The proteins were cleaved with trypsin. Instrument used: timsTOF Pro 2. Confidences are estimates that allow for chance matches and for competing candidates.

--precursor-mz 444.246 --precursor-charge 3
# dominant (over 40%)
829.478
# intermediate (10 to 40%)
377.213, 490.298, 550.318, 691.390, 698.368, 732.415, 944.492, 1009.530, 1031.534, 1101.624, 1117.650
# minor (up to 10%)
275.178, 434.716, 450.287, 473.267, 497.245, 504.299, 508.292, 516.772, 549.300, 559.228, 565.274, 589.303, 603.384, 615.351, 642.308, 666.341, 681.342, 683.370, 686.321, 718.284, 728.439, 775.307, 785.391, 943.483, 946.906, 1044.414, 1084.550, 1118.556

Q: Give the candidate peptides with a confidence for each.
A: LVSSDPEINTKK [99%]

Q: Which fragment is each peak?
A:
- 490.30: y4
- 603.38: y5
- 732.42: y6
- 829.48: y7
- 944.49: y8
- 1031.53: y9
- 1118.56: y10
- 473.27: y4-NH3
- 683.37: internal-PEINTK

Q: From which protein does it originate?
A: Nuclear migration protein nudC (NUDC, Q9Y266), residues 257 to 268.

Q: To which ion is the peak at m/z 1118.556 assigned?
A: m/z 1118.556: y10, the last 10 residues (SSDPEINTKK), charge 1+.

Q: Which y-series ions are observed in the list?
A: y4, y5, y6, y7, y8, y9 and y10.